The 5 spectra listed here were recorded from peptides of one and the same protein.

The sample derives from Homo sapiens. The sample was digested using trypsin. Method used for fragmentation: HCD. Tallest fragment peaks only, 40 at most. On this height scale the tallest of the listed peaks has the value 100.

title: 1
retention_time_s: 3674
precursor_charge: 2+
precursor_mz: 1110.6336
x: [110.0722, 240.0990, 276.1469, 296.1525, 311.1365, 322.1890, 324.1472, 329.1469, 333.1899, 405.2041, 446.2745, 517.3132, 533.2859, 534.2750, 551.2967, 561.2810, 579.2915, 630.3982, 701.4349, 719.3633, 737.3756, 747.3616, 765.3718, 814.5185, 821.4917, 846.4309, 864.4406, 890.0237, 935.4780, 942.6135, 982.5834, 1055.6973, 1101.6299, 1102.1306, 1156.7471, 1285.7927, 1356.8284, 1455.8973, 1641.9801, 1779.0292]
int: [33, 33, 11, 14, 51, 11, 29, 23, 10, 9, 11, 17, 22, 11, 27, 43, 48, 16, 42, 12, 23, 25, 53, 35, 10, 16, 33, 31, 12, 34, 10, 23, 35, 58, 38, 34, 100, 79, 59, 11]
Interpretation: EQALHWVAETLKIALALASR
P(correct): 0.99
Identified fragments: immonium H = 110.0722, b2-H2O = 240.0990, HW-CO internal = 296.1525, b3-H2O = 311.1365, ALH internal = 322.1890, HW internal = 324.1472, b3 = 329.1469, y3 = 333.1899, y4 = 446.2745, y5 = 517.3132, a5 = 551.2967, b5-H2O = 561.2810, b5 = 579.2915, y6 = 630.3982, y7 = 701.4349, a6 = 737.3756, b6-H2O = 747.3616, b6 = 765.3718, y8 = 814.5185, y15++ = 821.4917, b7-H2O = 846.4309, b7 = 864.4406, y16++ = 890.0237, b8 = 935.4780, y9 = 942.6135, y10 = 1055.6973, precursor-H2O++ = 1101.6299, precursor-NH3++ = 1102.1306, y11 = 1156.7471, y12 = 1285.7927, y13 = 1356.8284, y14 = 1455.8973, y15 = 1641.9801, y16 = 1779.0292

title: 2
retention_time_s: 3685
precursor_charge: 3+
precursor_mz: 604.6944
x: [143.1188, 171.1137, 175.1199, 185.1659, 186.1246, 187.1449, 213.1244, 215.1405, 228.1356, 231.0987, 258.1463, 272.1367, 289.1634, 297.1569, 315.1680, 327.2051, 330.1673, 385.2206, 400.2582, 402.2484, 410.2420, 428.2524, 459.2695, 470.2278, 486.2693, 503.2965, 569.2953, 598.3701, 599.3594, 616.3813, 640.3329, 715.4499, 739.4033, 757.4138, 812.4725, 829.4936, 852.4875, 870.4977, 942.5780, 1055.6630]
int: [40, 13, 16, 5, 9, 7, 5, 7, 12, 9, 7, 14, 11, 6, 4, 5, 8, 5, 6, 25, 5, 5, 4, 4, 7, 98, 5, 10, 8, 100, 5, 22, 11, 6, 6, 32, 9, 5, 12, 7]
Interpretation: GLSGLTQ[Deamidated]VLLNVLTLNR
P(correct): 0.99
Identified fragments: a2 = 143.1188, b2 = 171.1137, y1 = 175.1199, LT-CO internal = 187.1449, LT internal = 215.1405, LN internal = 228.1356, TQ[Deamidated] internal = 231.0987, b3 = 258.1463, y2-NH3 = 272.1367, y2 = 289.1634, b4-H2O = 297.1569, b4 = 315.1680, LNV internal = 327.2051, TQ[Deamidated]V internal = 330.1673, y3-NH3 = 385.2206, a5 = 400.2582, y3 = 402.2484, b5-H2O = 410.2420, b5 = 428.2524, y4-NH3 = 486.2693, y4 = 503.2965, y5-H2O = 598.3701, y5-NH3 = 599.3594, y5 = 616.3813, b7-H2O = 640.3329, y6 = 715.4499, b8-H2O = 739.4033, b8 = 757.4138, y7-NH3 = 812.4725, y7 = 829.4936, b9-H2O = 852.4875, b9 = 870.4977, y8 = 942.5780, y9 = 1055.6630

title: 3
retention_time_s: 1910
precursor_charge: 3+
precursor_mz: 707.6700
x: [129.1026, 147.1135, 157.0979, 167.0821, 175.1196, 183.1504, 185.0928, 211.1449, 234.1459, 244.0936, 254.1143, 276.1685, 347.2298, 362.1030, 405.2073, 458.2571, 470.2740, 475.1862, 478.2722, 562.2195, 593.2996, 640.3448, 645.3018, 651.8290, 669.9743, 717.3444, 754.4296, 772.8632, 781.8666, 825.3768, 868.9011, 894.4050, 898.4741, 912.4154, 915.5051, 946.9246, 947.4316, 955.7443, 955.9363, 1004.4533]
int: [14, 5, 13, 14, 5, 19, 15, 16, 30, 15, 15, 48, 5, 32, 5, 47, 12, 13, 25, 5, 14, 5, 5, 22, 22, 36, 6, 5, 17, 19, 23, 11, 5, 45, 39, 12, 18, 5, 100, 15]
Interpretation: LPSSSSEMGSQDGSPLRETR
P(correct): 0.99
Identified fragments: PS-CO internal = 157.0979, PS-H2O internal = 167.0821, y1 = 175.1196, a2 = 183.1504, PS internal = 185.0928, b2 = 211.1449, QD internal = 244.0936, y2 = 276.1685, y3 = 405.2073, y8++ = 458.2571, y12++ = 651.8290, y19+++ = 669.9743, y13++ = 717.3444, y6-NH3 = 754.4296, y14-H2O++ = 772.8632, y14++ = 781.8666, y15++ = 825.3768, y16++ = 868.9011, y8-NH3 = 898.4741, y17++ = 912.4154, y8 = 915.5051, y18-H2O++ = 946.9246, y18-NH3++ = 947.4316, y18++ = 955.9363, y19++ = 1004.4533

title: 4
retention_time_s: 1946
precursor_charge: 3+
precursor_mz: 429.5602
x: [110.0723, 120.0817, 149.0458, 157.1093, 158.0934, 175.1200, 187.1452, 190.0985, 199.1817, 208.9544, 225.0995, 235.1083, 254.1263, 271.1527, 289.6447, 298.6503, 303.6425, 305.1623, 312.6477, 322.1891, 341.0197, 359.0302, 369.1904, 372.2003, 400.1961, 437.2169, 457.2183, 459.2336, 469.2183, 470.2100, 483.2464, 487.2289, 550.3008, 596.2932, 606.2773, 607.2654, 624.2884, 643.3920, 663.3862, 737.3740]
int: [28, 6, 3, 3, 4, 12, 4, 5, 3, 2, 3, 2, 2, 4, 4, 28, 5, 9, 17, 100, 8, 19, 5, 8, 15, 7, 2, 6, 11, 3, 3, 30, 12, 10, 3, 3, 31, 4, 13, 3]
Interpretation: RNESHLIDFR
P(correct): 0.99
Identified fragments: immonium H = 110.0723, immonium F = 120.0817, y1-H2O = 157.1093, y1-NH3 = 158.0934, y1 = 175.1200, SH internal = 225.0995, b2-NH3 = 254.1263, b2 = 271.1527, b5-H2O++ = 303.6425, y2-NH3 = 305.1623, b5++ = 312.6477, y2 = 322.1891, b6++ = 369.1904, a3 = 372.2003, b3 = 400.1961, y3 = 437.2169, a4 = 459.2336, b4-H2O = 469.2183, b8++ = 483.2464, b4 = 487.2289, y4 = 550.3008, a5 = 596.2932, b5-H2O = 606.2773, b5-NH3 = 607.2654, b5 = 624.2884, y5 = 663.3862, b6 = 737.3740

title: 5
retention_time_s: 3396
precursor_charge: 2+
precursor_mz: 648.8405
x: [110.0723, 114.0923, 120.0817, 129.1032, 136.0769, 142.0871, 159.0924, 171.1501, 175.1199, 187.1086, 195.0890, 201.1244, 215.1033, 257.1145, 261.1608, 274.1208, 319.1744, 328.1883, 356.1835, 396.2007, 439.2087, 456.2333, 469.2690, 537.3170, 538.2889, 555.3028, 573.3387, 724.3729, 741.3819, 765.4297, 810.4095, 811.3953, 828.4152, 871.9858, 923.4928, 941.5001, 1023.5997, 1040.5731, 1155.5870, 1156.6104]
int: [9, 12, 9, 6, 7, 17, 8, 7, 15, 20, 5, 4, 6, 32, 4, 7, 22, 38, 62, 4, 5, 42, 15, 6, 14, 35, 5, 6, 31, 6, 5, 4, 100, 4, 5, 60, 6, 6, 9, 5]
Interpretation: [Acetyl]-VDVLSWVHGSR
P(correct): 0.99
Identified fragments: immonium H = 110.0723, a1 = 114.0923, b1 = 142.0871, immonium W = 159.0924, y1 = 175.1199, DV-CO internal = 187.1086, HG internal = 195.0890, LS internal = 201.1244, DV internal = 215.1033, b2 = 257.1145, SW internal = 274.1208, y3 = 319.1744, a3 = 328.1883, b3 = 356.1835, y4-NH3 = 439.2087, y4 = 456.2333, b4 = 469.2690, b5-H2O = 538.2889, y5 = 555.3028, b6-H2O = 724.3729, y6 = 741.3819, y7-H2O = 810.4095, y7-NH3 = 811.3953, y7 = 828.4152, y8-H2O = 923.4928, y8 = 941.5001, y9 = 1040.5731, y10 = 1155.5870

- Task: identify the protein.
  Glutathione hydrolase 7 (GGT7, Q9UJ14).

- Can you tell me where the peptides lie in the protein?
  LPSSSSEMGSQDGSPLRETR (70-89), RNESHLIDFR (197-206), EQALHWVAETLKIALALASR (402-421), GLSGLTQVLLNVLTLNR (569-585), VDVLSWVHGSR (629-639).

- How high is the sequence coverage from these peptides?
  78 out of 662 residues (12%).